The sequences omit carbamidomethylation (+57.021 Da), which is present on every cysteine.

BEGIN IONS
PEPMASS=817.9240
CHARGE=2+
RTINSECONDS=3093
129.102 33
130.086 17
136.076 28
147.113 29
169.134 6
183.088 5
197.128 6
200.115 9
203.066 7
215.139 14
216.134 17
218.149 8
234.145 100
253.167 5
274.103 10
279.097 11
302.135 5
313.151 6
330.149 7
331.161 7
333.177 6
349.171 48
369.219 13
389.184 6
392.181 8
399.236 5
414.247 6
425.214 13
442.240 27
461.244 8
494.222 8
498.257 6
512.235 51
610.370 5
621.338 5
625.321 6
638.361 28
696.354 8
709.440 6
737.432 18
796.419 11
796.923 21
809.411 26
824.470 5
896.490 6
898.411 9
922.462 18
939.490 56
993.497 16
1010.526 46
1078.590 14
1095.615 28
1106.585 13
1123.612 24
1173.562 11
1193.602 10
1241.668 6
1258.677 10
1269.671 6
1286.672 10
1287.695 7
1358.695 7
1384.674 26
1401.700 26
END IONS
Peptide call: (carb)-RLEPVVSDAIYDSK
Confidence: 0.99
Modified residues: carbamylation on the N-terminus
Intensity explained: 84%
Source protein: Nuclear factor NF-kappa-B p105 subunit (NFKB1, P19838)
Position in protein: 230-243
Protein's organism: Homo sapiens
Neutral mass: 1633.833 Da
Stretches of unproven order: L2-E3, P4-V5
Peak annotations: y1 147.11, y2 234.15, y3 349.17, y4 512.24, y5 625.32, y6 696.35, y8 898.41, y11 1193.60, b1 200.12, b3 442.24, b5 638.36, b6 737.43, b7 824.47, b8 939.49, b9 1010.53, b10 1123.61, b11 1286.67, b12 1401.70, y1-H2O 129.10, y1-NH3 130.09, y2-H2O 216.13, y3-H2O 331.16, y4-H2O 494.22, b3-NH3 425.21, b5-NH3 621.34, b8-NH3 922.46, b8-H2O++ 461.24, b9-NH3 993.50, b10-NH3 1106.59, b12-NH3 1384.67, a3 414.25, a5 610.37, a6 709.44, a10 1095.62, a11 1258.68, p-NH3++ 809.41, int(PV-CO) 169.13, int(PV) 197.13, int(SD) 203.07, int(SDA) 274.10, int(YD) 279.10, int(VSD) 302.14, int(IYD) 392.18, int(PVVSD) 498.26, Y immonium 136.08

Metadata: The sample was prepared from Homo sapiens. Digestion was done with trypsin. Fragmentation type: HCD.